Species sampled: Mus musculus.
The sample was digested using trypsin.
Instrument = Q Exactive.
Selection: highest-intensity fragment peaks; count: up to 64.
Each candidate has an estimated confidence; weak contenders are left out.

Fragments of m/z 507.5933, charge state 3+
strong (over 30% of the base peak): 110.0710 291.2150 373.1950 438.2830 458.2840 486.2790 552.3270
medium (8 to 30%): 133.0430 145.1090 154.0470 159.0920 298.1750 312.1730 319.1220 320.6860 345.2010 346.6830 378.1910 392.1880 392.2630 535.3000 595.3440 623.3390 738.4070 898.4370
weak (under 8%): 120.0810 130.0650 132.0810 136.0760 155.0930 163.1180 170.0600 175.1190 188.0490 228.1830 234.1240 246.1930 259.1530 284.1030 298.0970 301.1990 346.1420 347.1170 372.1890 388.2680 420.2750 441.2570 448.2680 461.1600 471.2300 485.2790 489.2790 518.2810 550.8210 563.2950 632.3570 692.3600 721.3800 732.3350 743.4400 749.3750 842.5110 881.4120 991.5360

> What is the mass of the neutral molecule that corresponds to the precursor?
1519.758 Da, obtained as 3 × (m/z − 1.00728).

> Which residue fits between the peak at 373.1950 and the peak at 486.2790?
gap=113.0840; residue=leucine or isoleucine (L/I); residue mass=113.0841

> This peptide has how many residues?
10 residues.

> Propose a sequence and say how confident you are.
1) (+144.10)-GGNIHC(+57.02)WNFK(+144.10) (very strong, 99%)

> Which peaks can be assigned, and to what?
mz,ion
110.0710,Imm-H
120.0810,Imm-F
133.0430,Imm-C(cam)
145.1090,intact tag
159.0920,Imm-W
259.1530,b2
291.2150,y1
298.0970,internal-HC(+57.02)
312.1730,b5++
319.1220,internal-C(+57.02)W-CO
345.2010,a3
347.1170,internal-C(+57.02)W
373.1950,b3
392.1880,b6++
420.2750,y2-H2O
438.2830,y2
458.2840,a4
461.1600,internal-C(+57.02)WN
486.2790,b4
535.3000,y3-NH3
552.3270,y3
595.3440,a5
623.3390,b5
721.3800,y4-NH3
738.4070,y4
881.4120,y5-NH3
898.4370,y5

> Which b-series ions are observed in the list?
b2, b3, b4, b5 and b6.

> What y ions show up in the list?
y1, y2, y3, y4 and y5.

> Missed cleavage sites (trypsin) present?
None were missed.